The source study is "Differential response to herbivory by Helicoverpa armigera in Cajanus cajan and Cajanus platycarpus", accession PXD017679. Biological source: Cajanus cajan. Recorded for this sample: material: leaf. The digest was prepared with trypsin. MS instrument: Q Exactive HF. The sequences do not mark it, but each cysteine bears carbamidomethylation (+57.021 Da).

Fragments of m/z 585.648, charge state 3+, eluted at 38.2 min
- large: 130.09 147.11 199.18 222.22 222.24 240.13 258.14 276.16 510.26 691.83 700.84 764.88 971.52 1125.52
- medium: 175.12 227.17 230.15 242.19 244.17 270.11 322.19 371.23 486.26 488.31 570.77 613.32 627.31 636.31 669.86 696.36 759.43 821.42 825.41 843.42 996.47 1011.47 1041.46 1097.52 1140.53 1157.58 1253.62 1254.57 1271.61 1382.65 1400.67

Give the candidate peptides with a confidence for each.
{"LLKENGEPDRDVIEK": 0.99}

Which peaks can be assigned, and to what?
147.11 [y1], 276.16 [y2], 488.31 [y4], 759.43 [y6], 971.52 [y8], 486.26 [y8++], 1157.58 [y10], 1271.61 [y11], 636.31 [y11++], 1400.67 [y12], 700.84 [y12++], 764.88 [y13++], 510.26 [y13+++], 821.42 [y14++], 227.17 [b2], 130.09 [y1-NH3], 258.14 [y2-H2O], 371.23 [y3-H2O], 1253.62 [y11-H2O], 627.31 [y11-H2O++], 1382.65 [y12-H2O], 691.83 [y12-H2O++], 199.18 [a2], 242.19 [LK internal], 696.36 [PDRDVI internal]